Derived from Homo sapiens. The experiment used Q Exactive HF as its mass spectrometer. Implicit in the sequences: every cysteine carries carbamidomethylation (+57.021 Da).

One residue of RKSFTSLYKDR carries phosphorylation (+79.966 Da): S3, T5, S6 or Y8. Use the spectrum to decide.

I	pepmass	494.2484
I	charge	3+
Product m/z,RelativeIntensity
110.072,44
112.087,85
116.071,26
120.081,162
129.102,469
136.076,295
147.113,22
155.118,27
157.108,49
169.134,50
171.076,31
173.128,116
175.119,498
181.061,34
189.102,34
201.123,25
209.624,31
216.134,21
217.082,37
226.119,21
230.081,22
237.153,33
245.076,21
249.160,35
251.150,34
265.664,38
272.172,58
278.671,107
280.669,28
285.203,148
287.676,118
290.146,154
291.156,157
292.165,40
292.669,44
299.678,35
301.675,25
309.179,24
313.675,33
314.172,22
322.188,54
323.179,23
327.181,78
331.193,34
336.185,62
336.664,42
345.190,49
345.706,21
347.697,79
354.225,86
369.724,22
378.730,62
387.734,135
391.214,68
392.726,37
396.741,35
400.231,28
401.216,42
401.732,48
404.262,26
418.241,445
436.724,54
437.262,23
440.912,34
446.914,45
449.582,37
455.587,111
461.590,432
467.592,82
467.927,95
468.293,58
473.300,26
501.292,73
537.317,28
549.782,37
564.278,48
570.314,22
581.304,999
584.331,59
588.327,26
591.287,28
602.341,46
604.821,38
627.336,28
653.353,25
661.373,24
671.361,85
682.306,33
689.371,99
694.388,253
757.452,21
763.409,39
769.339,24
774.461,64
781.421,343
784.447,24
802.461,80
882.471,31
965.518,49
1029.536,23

A fit to y7 at 882.471 and y8 at 1029.536 is obtained with S3 and not with T5. S3 accounts for y6(2+) at 391.214, y6 at 781.421 and y7 at 882.471, which S6 cannot do. Placement on S3 fits y4 at 581.304, y5 at 694.388 and y6 at 781.421; placement on Y8 does not. The site turns out to be S3: RKS(ph)FTSLYKDR.

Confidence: high
Peak identities: 581.304 is y4, 175.119 is y1, 418.241 is y3, 461.590 is prec-H3PO4(3+), 781.421 is y6, 136.076 is Y immonium, 694.388 is y5, 120.081 is F immonium, 291.156 is y4(2+), 290.146 is y2, 285.203 is b2, 173.128 is internal SL-CO, 689.371 is b6-H3PO4, 354.225 is b3-H3PO4, 112.087 is R-NH3 immonium, 802.461 is b7-H3PO4, 347.697 is y5(2+), 501.292 is b4-H3PO4, 391.214 is y6(2+), 157.108 is y1-H2O, 965.518 is b8-H3PO4, 345.190 is b6-H3PO4(2+), 564.278 is y4-NH3, 401.732 is b7-H3PO4(2+), 602.341 is b5-H3PO4, 401.216 is y3-NH3, 292.165 is internal YK, 763.409 is y6-H2O, 604.821 is b10-H3PO4(2+), 549.782 is y9-H3PO4(2+), 251.150 is b4-H3PO4(2+), 682.306 is b5-H2O, 209.624 is y3(2+), 882.471 is y7, 400.231 is y3-H2O, 201.123 is internal SL, 301.675 is b5-H3PO4(2+), 769.339 is b6-H2O, 1029.536 is y8